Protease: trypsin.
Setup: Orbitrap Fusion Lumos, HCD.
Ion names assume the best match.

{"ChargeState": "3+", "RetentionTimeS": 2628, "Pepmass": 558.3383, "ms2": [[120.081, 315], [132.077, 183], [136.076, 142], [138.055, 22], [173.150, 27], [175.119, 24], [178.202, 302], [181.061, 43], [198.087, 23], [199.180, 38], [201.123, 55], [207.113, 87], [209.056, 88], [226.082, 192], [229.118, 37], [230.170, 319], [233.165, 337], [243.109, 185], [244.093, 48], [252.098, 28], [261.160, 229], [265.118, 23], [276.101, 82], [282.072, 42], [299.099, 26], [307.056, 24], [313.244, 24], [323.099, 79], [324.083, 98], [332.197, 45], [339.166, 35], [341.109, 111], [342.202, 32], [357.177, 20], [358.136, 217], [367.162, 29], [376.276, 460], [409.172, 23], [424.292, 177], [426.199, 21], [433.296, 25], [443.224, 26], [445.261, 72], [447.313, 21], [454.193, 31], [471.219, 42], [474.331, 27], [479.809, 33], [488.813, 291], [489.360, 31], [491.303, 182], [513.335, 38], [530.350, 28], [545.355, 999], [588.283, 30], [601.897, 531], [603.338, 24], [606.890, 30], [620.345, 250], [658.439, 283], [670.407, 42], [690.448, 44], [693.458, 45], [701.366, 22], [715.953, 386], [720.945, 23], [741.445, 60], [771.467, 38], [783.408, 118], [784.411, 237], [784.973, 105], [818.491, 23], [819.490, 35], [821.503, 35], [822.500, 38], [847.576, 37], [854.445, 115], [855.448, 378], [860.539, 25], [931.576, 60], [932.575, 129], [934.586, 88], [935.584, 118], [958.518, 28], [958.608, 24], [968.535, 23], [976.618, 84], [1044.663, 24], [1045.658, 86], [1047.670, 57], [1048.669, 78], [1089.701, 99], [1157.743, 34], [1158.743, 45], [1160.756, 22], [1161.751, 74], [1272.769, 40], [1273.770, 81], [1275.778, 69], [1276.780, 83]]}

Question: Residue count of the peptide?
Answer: 10 residues.

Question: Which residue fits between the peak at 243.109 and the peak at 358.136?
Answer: They sit 115.027 apart, and that matches aspartate (D) (residue mass 115.027).

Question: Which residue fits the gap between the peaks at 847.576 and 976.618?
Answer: That is a gap of 129.042, so it matches glutamate (E) (residue mass 129.043).

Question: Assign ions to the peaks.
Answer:
545.355  y5++
601.897  y6++
376.276  y1+
715.953  y8++
230.170  tag ion
488.813  y4++
658.439  y7++
358.136  b3+
226.082  b2-NH3+
243.109  b2+
424.292  y3++
341.109  b3-NH3+
1089.701  y5+
976.618  y4+
201.123  int(DL-CO)
244.093  int(QD)
471.219  b4+
771.467  y9-NH3++
847.576  y3+
229.118  int(DL)
479.809  y4-H2O++
342.202  int(DLI)
454.193  b4-NH3+
443.224  a4+
958.608  y4-H2O+
357.177  int(QDL)

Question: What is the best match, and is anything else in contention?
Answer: NQDLILENK[+229.1629]K[+229.1629] [0.99]

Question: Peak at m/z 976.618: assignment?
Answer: m/z 976.618 is due to y4+, that is, the last 4 residues (ENKK), charge 1+.